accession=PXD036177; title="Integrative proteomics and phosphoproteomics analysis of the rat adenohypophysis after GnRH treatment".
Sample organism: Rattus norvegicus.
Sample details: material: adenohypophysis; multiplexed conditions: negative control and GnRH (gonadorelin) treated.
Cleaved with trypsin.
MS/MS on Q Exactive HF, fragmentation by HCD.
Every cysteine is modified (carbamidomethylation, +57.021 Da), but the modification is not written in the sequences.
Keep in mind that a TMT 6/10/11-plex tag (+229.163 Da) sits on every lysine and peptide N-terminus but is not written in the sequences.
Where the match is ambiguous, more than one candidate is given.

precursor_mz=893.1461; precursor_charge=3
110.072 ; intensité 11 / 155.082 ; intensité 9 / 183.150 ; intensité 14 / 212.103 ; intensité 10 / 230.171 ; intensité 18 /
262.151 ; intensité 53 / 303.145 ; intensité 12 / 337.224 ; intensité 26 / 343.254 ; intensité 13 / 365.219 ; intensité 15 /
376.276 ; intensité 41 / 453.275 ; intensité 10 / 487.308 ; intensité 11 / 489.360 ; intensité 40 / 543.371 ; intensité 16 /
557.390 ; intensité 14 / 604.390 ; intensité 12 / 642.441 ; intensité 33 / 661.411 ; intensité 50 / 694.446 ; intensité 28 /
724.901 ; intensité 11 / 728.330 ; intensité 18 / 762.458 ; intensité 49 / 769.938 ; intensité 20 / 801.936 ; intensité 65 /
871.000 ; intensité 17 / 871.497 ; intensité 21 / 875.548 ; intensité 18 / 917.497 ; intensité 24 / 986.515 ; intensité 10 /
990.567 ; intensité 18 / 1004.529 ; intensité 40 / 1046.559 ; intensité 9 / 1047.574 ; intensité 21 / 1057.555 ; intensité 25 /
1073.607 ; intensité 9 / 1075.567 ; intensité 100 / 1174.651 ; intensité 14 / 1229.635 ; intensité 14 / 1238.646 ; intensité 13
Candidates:
1) LSLVCDSAPGPITM[+15.9949]DLTGDLK	0.99
Chemical formula: C110[13C]8H199N25[15N]2O38S2 | Precursor error: +1.7 ppm | Matched intensity: 73% | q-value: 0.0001 | From protein: Rho GDP dissociation inhibitor beta (Arhgdib, A0A8I5ZXI2) | Residues: 114-134 | Measured neutral mass: 2676.416 Da | Residues the ladder does not order: S2-L3, C5-D6, P9-G10, P11-I12, T13-M14
Marked peaks: 376.276 y1 | 489.360 y2 | 604.390 y3 | 661.411 y4 | 762.458 y5 | 875.548 y6 | 990.567 y7 | 1238.646 y9 | 724.901 y11++ | 801.936 y13++ | 343.254 b1 | 543.371 b3 | 642.441 b4 | 917.497 b6 | 1004.529 b7 | 1075.567 b8 | 1229.635 b10 | 1073.607 y8-CH4SO | 1174.651 y9-CH4SO | 769.938 y13-CH4SO++ | 986.515 b7-H2O | 1057.555 b8-H2O | 1047.574 a8 | 155.082 PG internal | 365.219 PGPI internal | 230.171 cleaved tag